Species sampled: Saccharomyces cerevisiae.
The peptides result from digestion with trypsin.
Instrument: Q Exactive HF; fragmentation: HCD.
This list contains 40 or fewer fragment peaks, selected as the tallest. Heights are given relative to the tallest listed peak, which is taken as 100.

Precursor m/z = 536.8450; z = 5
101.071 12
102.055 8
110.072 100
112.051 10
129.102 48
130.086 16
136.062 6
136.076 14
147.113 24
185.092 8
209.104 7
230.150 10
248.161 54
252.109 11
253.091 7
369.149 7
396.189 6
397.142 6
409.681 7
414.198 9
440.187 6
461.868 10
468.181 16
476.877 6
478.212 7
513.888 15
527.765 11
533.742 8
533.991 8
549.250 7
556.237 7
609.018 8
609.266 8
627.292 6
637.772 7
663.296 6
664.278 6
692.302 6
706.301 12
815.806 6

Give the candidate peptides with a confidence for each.
GSDHAPSGHHQYHQLINHDAN(deam)DTK (strong, 90%)

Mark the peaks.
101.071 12 Q immonium
102.055 8 ?
110.072 100 H immonium
112.051 10 ?
129.102 48 y1-H2O
130.086 16 y1-NH3
136.062 6 ?
136.076 14 Y immonium
147.113 24 y1
185.092 8 PS internal
209.104 7 HA internal
230.150 10 y2-H2O
248.161 54 y2
252.109 11 NH internal
253.091 7 DH internal
369.149 7 a4
396.189 6 ?
397.142 6 b4
409.681 7 ?
414.198 9 ?
440.187 6 a5
461.868 10 ?
468.181 16 b5
476.877 6 ?
478.212 7 y4
513.888 15 b14^3+
527.765 11 ?
533.742 8 ?
533.991 8 ?
549.250 7 y5
556.237 7 b11^2+
609.018 8 ?
609.266 8 ?
627.292 6 b17^3+
637.772 7 b12^2+
663.296 6 ?
664.278 6 y6
692.302 6 ?
706.301 12 b13^2+
815.806 6 ?

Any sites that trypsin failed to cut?
Missed cleavages: none.